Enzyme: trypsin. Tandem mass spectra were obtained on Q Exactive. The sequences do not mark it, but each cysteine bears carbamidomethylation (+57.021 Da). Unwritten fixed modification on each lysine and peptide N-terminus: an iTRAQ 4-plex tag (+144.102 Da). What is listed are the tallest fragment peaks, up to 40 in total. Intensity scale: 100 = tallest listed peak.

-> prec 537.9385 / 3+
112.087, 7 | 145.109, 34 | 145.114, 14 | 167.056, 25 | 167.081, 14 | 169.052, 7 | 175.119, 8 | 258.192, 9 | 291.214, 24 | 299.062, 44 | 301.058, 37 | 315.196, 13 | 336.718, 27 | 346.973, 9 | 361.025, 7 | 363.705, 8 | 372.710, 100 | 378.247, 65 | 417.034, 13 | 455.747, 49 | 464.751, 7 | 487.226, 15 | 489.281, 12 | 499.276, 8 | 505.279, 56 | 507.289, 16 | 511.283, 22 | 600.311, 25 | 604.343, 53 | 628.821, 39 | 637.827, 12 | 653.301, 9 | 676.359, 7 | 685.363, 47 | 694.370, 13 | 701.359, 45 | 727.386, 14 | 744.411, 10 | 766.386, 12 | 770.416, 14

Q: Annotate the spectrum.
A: 112.087 (imm(R-NH3)), 145.109 (whole tag), 258.192 (b1), 291.214 (y1), 315.196 (b4^2), 363.705 (b5-H2O^2), 372.710 (b5^2), 378.247 (y2), 455.747 (b7-H3PO4^2), 487.226 (int(SQRD)), 489.281 (y3-H2O), 505.279 (prec-H3PO4^3), 507.289 (y3), 604.343 (y4), 628.821 (y10-H3PO4^2), 727.386 (b5-NH3), 744.411 (b5), 770.416 (y6-H3PO4)

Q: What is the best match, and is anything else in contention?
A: ISQRDPS(ph)PESK [very strong]

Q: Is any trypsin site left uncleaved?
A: 1 left uncut: after R4.

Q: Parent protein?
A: Polyhomeotic-like protein 3 (Phc3, Q8CHP6), residues 255 to 265.

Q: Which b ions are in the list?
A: b1, b4 and b5.

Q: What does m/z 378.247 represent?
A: The peak at m/z 378.247 is assigned to y2, which represents the last 2 residues (SK), charge 1+.